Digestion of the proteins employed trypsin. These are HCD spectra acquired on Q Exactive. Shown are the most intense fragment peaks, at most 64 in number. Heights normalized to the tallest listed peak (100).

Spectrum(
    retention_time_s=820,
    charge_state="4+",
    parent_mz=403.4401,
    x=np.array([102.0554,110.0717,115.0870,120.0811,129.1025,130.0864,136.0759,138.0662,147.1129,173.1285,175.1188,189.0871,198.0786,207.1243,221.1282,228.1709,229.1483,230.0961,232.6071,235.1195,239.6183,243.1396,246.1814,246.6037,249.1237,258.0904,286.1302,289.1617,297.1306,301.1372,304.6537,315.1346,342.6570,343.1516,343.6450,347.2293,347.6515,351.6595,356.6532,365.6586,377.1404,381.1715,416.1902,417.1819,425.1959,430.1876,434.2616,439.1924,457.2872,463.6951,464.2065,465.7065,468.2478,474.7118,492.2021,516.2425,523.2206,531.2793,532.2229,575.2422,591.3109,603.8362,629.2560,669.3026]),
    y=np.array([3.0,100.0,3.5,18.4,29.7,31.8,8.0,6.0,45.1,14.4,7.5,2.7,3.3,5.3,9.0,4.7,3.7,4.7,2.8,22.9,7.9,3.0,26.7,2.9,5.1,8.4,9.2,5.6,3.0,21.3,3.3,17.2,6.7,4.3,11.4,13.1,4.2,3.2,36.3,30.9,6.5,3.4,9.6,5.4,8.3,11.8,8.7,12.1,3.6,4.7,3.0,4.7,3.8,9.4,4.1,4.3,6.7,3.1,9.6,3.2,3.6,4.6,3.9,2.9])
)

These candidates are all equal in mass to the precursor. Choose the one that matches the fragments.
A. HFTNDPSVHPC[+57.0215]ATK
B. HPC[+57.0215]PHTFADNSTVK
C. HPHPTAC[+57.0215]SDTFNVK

B, peptide HPC[+57.0215]PHTFADNSTVK. Number of matched b and y ions: 2 for A, 14 for B and 3 for C.

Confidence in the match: very strong, 99%
Peak annotations: 110.0717 [immonium H]; 120.0811 [immonium F]; 129.1025 [y1-18]; 130.0864 [y1-17]; 147.1129 [y1]; 189.0871 [internal ST]; 198.0786 [b3^2]; 207.1243 [a2]; 221.1282 [internal TF-28]; 228.1709 [y2-18]; 230.0961 [internal PC[+57.0215]-28]; 235.1195 [b2]; 246.1814 [y2]; 246.6037 [b4^2]; 249.1237 [internal TF]; 258.0904 [internal PC[+57.0215]]; 315.1346 [b5^2]; 347.2293 [y3]; 356.6532 [b6-18^2]; 365.6586 [b6^2]; 377.1404 [b3-18]; 430.1876 [b7-18^2]; 434.2616 [y4]; 439.1924 [b7^2]; 464.2065 [a4]; 465.7065 [b8-18^2]; 474.7118 [b8^2]; 492.2021 [b4]; 523.2206 [b9-18^2]; 531.2793 [y5-17]; 532.2229 [b9^2]; 629.2560 [b5]; 669.3026 [internal PHTFAD]